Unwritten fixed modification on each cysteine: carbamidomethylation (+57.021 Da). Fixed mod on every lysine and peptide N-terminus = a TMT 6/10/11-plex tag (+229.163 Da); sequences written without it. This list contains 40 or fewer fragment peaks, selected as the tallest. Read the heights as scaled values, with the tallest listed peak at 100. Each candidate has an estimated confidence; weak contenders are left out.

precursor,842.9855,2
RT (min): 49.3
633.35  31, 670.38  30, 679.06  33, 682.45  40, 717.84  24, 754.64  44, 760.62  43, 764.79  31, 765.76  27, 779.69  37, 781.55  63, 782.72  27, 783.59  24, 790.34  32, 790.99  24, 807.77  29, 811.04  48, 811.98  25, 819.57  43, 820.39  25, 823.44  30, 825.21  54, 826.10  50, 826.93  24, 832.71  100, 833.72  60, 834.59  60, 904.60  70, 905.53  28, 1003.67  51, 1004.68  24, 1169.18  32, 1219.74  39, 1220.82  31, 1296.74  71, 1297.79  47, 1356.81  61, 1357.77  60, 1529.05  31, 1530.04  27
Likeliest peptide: VHSEVASLQEK
Match probability: 99%
Calculated mass: 1683.9561 Da
Matched intensity: 34%
Protein: Acyl-coenzyme A thioesterase 9, mitochondrial (ACOT9, Q9Y305)
Position in protein: 373-383
Measured neutral mass: 1683.956 Da
Stretches of unproven order: S3-E4, A6-L8, Q9-K11
Interpreted peaks: 633.35 = y3; 679.06 = y10^2; 682.45 = b4; 781.55 = b5; 782.72 = b5 13C; 904.60 = y6; 905.53 = y6 13C; 1003.67 = y7; 1004.68 = y7 13C; 1219.74 = y9; 1220.82 = y9 13C; 1356.81 = y10; 1357.77 = y10 13C

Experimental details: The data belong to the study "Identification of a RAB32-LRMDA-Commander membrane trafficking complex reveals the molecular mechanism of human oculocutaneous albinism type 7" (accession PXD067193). Species sampled: Homo sapiens. Sample conditions: material: GFP-trap pulldown from cultured cells; treatment: GFP-trap pull-down; method: TMT 10plex, high-pH fractionated, SPS-MS3, Proteome Discoverer result file. The digesting enzyme was trypsin. Precursor fragmentation: CID. Fragments were measured at unit resolution, so match them within 0.5 m/z.